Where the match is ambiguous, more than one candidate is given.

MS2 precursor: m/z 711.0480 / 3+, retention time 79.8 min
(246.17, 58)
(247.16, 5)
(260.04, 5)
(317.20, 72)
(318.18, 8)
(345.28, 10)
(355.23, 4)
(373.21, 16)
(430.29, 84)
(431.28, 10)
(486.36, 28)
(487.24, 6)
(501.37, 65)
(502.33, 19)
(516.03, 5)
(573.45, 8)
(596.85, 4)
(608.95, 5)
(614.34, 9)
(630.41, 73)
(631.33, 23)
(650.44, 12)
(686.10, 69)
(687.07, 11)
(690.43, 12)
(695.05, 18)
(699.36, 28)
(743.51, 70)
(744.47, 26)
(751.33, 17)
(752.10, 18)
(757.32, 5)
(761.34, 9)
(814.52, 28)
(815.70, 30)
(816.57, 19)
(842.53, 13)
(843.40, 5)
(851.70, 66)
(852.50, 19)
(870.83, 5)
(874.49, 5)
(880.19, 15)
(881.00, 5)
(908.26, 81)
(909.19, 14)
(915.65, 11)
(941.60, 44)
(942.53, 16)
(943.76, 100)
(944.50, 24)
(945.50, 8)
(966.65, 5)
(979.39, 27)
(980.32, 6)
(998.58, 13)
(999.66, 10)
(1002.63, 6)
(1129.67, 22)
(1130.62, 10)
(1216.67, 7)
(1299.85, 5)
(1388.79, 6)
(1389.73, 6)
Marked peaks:
y2 246.17
y3 317.20
y4 430.29
y5 501.37
y6 630.41
y7 743.51
y8 814.52
y9 915.65
y10 1002.63
y18++ 880.19
b3 260.04
b4 373.21
b5 486.36
b7 614.34
b9 842.53
b10 941.60
b11 998.58
b12 1129.67
b13 1216.67
b13++ 608.95
b15 1388.79
b15++ 695.05
b18++ 851.70
b19++ 908.26
b20++ 943.76
b21++ 979.39
b4-H2O 355.23
b14-H2O++ 650.44
b15-H2O++ 686.10
a4 345.28
y4 isotope 431.28
b5 isotope 487.24
y5 isotope 502.33
y6 isotope 631.33
y7 isotope 744.47
b9 isotope 843.40
b10 isotope 942.53
b11 isotope 999.66
b12 isotope 1130.62
b15 isotope 1389.73
Proposed peptide: MAGIIGADLVGMSTALEAIAAR (confidence 0.99)
PTMs: none; Matched intensity: 81%; Bond coverage: 17 of 21; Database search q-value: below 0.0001; Measured neutral mass: 2130.122 Da

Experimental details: Biological source: Cutibacterium granulosum DSM 20700. enzyme=trypsin. Instrument and fragmentation method: Orbitrap Fusion Lumos, CID. Fragment masses are of low resolution, good to about 0.5 m/z.